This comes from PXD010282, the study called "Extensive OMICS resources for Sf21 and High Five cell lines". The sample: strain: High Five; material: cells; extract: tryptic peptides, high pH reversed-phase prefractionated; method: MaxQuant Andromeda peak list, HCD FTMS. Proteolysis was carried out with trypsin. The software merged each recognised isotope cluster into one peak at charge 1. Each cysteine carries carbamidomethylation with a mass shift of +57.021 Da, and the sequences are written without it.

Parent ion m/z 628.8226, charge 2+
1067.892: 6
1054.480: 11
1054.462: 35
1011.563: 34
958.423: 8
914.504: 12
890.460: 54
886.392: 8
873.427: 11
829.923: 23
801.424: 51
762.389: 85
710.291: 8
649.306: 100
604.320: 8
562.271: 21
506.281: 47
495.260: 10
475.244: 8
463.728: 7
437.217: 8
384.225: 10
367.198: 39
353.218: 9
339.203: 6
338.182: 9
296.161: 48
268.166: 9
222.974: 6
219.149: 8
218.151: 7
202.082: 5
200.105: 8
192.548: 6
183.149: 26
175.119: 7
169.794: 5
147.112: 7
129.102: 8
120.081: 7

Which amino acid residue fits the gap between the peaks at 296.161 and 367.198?
A gap of 71.037 fits alanine (A), residue mass 71.037.

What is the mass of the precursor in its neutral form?
In daltons, 1255.631, from (m/z − 1.00728) × 2.

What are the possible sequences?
{"(pyro)-QLAAQLSSHYR": "99%"}

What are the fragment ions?
y1: 175.119
int. AQ: 200.105
a3: 268.166
b3: 296.161
y2: 338.182
a4: 339.203
b4: 367.198
int. LAAQ: 384.225
y7-NH3(2+): 437.217
y3: 475.244
b5: 495.260
y4: 562.271
y5: 649.306
y6: 762.389
y7-NH3: 873.427
y7: 890.460

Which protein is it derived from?
Active breakpoint cluster region-related protein (LOC113499010, A0A7E5W3B9, Trichoplusia ni), residues 1243 to 1253.